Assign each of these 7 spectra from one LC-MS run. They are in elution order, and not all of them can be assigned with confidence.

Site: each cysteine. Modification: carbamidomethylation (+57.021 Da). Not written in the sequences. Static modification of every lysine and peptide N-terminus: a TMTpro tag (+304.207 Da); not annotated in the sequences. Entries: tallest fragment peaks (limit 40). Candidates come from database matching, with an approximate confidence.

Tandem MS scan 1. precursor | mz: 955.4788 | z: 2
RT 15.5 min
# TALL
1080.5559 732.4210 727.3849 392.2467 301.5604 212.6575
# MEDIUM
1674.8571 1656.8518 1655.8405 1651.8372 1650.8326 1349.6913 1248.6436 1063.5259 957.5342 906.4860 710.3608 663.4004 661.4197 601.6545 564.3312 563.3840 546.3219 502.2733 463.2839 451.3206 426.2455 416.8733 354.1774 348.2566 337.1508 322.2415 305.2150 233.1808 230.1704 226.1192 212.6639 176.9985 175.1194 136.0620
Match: SATVS[Phospho]PQQPQAQQR
P(correct): 99%
Not ruled out: none found
Mods: phosphorylation on S5 | Bond coverage: 8 of 13 | Protein: Sorbin and SH3 domain-containing protein 1 (Sorbs1, Q62417) | Position in protein: 1205-1218 | Species: Mus musculus | Order not shown by the fragments: P6-Q8, P9-Q10, A11-Q13
Explained peaks: {"y_1": 175.1194, "internal-PQ": 226.1192, "intact tag": 305.2150, "internal-PQQ": 354.1774, "b_1": 392.2467, "b_2": 463.2839, "y_4": 502.2733, "b_3-H2O": 546.3219, "b_3": 564.3312, "b_4": 663.4004, "y_6-NH3": 710.3608, "y_6": 727.3849, "b_5-H3PO4": 732.4210, "precursor-H3PO4²⁺": 906.4860, "b_7-H3PO4": 957.5342, "y_9-NH3": 1063.5259, "y_9": 1080.5559, "y_11-H3PO4": 1248.6436, "y_12-H3PO4": 1349.6913}

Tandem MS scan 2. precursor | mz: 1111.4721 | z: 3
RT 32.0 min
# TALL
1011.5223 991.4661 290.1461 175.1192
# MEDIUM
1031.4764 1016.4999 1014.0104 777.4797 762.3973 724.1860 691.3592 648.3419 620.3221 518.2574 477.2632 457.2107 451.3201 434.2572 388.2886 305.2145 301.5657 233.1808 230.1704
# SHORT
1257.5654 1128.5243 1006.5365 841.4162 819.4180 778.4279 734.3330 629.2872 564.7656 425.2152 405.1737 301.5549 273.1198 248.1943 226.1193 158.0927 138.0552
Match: EGEAAGGDHETES[Phospho]TS[Phospho]DKETDIDDR
P(correct): 30%
Not ruled out: EGEAAGGDHETEST[Phospho]S[Phospho]DKETDIDDR (15%); EGEAAGGDHETES[Phospho]T[Phospho]SDKETDIDDR (15%); EGEAAGGDHET[Phospho]ESTS[Phospho]DKETDIDDR (15%); something else (25%)
Positional isomers that this scan does not fully resolve.
Explained peaks (best match): {"y_1-NH3": 158.0927, "y_1": 175.1192, "y_2-NH3": 273.1198, "y_2": 290.1461, "intact tag": 305.2145, "y_3": 405.1737, "b_1": 434.2572, "y_4": 518.2574, "b_9²⁺": 564.7656, "b_3": 620.3221, "b_10²⁺": 629.2872, "y_8²⁺": 648.3419, "b_4": 691.3592, "y_6": 734.3330, "b_5": 762.3973, "internal-DKET": 778.4279, "b_6": 819.4180, "b_8": 991.4661, "b_9": 1128.5243, "b_10": 1257.5654}

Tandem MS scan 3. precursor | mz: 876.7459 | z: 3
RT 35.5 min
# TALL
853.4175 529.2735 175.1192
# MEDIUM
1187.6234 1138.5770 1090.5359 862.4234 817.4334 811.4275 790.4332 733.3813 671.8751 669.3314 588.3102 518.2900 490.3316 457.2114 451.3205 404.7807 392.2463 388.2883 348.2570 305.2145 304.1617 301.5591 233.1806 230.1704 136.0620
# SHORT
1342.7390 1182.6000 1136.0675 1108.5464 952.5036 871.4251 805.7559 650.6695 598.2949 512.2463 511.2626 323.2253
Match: SGS[Phospho]SQELDGKPSAS[Phospho]PQER
P(correct): 80%
Not ruled out: SGSS[Phospho]QELDGKPSAS[Phospho]PQER (15%)
Positional isomers that this scan does not fully resolve.
Protein: Serine/arginine repetitive matrix protein 2 (Srrm2, Q8BTI8) | Position in protein: 1495-1512 | Species: Mus musculus
Explained peaks (best match): {"y_1": 175.1192, "y_2": 304.1617, "intact tag": 305.2145, "b_1": 392.2463, "internal-GK": 490.3316, "y_4-H2O": 511.2626, "y_4-NH3": 512.2463, "b_3-H3PO4": 518.2900, "y_4": 529.2735, "y_5-H3PO4": 598.2949, "y_6-H3PO4": 669.3314, "y_10-H3PO4²⁺": 671.8751, "b_5-H3PO4": 733.3813, "b_10-H3PO4²⁺": 790.4332, "y_8-H3PO4": 853.4175, "b_6-H3PO4": 862.4234, "b_8-H3PO4": 1090.5359, "y_10-H3PO4": 1342.7390}

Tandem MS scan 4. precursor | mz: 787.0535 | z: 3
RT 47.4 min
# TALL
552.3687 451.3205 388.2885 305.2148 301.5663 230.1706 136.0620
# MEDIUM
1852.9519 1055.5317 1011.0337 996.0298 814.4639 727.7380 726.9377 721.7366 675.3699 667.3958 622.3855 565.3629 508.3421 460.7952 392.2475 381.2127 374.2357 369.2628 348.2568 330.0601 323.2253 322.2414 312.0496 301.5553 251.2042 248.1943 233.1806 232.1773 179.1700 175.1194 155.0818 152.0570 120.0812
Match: KNS[Phospho]TSGS[Phospho]DFDTK
P(correct): 60%
Not ruled out: KNS[Phospho]TS[Phospho]GSDFDTK (20%); KNS[Phospho]T[Phospho]SGSDFDTK (10%)
Positional isomers that this scan does not fully resolve.
Protein: Transcriptional regulator ATRX (Atrx, Q61687) | Position in protein: 764-775 | Species: Mus musculus
Explained peaks (best match): {"immonium F": 120.0812, "intact tag": 305.2148, "b_1²⁺": 369.2628, "y_1": 451.3205, "b_3-H3PO4²⁺": 460.7952, "y_2": 552.3687, "y_3": 667.3958, "y_4": 814.4639, "y_7-H3PO4": 1055.5317}

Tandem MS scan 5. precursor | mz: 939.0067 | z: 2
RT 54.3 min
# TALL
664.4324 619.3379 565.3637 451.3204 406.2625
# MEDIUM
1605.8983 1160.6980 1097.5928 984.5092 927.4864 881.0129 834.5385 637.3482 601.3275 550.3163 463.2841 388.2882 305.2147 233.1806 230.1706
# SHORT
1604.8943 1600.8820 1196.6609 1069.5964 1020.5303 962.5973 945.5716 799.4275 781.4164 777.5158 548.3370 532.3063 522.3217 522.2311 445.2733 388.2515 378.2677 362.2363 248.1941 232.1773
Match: TGSS[Phospho]PTQGIVNK
P(correct): 90%
Not ruled out: TGSSPT[Phospho]QGIVNK (5%)
Positional isomers that this scan does not fully resolve.
Mods: phosphorylation on S4 | Bond coverage: 10 of 11 | Protein: C-Jun-amino-terminal kinase-interacting protein 3 (Mapk8ip3, Q9ESN9) | Position in protein: 363-374 | Species: Mus musculus | Order not shown by the fragments: P5-T6
Explained peaks (best match): {"intact tag": 305.2147, "a_1": 378.2677, "b_1": 406.2625, "b_2-H2O": 445.2733, "y_1": 451.3204, "b_2": 463.2841, "a_3": 522.3217, "b_3-H2O": 532.3063, "y_2-NH3": 548.3370, "b_3": 550.3163, "y_2": 565.3637, "b_4-H3PO4": 619.3379, "y_3": 664.4324, "y_4": 777.5158, "y_5": 834.5385, "y_6-NH3": 945.5716, "y_6": 962.5973, "y_8": 1160.6980}

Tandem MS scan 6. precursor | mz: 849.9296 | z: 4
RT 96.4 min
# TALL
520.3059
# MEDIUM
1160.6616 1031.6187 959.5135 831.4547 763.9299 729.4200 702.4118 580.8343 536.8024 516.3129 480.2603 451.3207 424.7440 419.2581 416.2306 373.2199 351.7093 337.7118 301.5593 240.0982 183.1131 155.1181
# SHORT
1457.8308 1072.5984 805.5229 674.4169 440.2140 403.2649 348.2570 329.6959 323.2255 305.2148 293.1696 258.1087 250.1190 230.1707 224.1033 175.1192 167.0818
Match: NM[Oxidation]TVEQLLTGS[Phospho]PTS[Phospho]PTVEPEKPTR
P(correct): 35%
Not ruled out: NM[Oxidation]T[Phospho]VEQLLTGSPTS[Phospho]PTVEPEKPTR (35%); NM[Oxidation]TVEQLLT[Phospho]GSPTS[Phospho]PTVEPEKPTR (5%); NM[Oxidation]TVEQLLTGSPT[Phospho]S[Phospho]PTVEPEKPTR (5%); something else (20%)
Positional isomers that this scan does not fully resolve.
Protein: (E3-independent) E2 ubiquitin-conjugating enzyme UBE2O (Ube2o, Q6ZPJ3) | Position in protein: 823-846 | Species: Mus musculus
Explained peaks (best match): {"y_1": 175.1192, "intact tag": 305.2148, "y_3": 373.2199, "y_4²⁺": 403.2649, "b_1": 419.2581, "y_6²⁺": 516.3129, "y_7²⁺": 580.8343, "b_4-CH4SO": 702.4118, "y_10²⁺": 729.4200, "y_11-H3PO4²⁺": 763.9299, "y_4": 805.5229, "b_5-CH4SO": 831.4547, "b_6-CH4SO": 959.5135, "y_6": 1031.6187, "b_7-CH4SO": 1072.5984, "y_7": 1160.6616, "y_10": 1457.8308}

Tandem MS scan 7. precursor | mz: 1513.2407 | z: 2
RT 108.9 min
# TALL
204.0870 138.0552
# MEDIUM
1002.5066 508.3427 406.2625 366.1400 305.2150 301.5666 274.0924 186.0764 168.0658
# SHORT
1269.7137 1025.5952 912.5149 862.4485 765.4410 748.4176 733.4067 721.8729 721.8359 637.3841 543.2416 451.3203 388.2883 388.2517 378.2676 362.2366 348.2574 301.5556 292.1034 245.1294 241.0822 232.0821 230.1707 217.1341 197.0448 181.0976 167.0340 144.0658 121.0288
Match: TPTEEGT[Phospho]PTSEQNPFLFQEGK
P(correct): 85%
Not ruled out: TPTEEGTPTS[Phospho]EQNPFLFQEGK (10%)
Positional isomers that this scan does not fully resolve.
Mods: phosphorylation on T7 | Bond coverage: 10 of 20 | Protein: Ankyrin-2 (Ank2, Q8C8R3) | Position in protein: 3044-3064 | Species: Mus musculus | Order not shown by the fragments: P2-E4, G6-N13, P14-F15
Explained peaks (best match): {"intact tag": 305.2150, "a_1": 378.2676, "b_1": 406.2625, "y_1": 451.3203, "y_2": 508.3427, "internal-PTSEQ": 543.2416, "y_3": 637.3841, "b_4": 733.4067, "y_4-NH3": 748.4176, "y_4": 765.4410, "b_5": 862.4485, "y_5": 912.5149, "b_7-H3PO4": 1002.5066, "y_6": 1025.5952, "y_8": 1269.7137}

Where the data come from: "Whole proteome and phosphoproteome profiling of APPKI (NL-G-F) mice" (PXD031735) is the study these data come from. Material from Mus musculus was analysed. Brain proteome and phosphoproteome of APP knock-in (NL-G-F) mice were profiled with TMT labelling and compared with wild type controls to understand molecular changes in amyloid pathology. Brains lysed, digested, labeled with 16 TMT tags and pooled; basic pH RP fractionation, 95% phosphopeptide enrichment and 5% whole proteome; nano-LC 2.5 h (proteome) or 4 h (phospho) gradient on Q Exactive HF. Experimental condition: material: brain. Cleavage enzyme: trypsin. Measured on Q Exactive HF (HCD).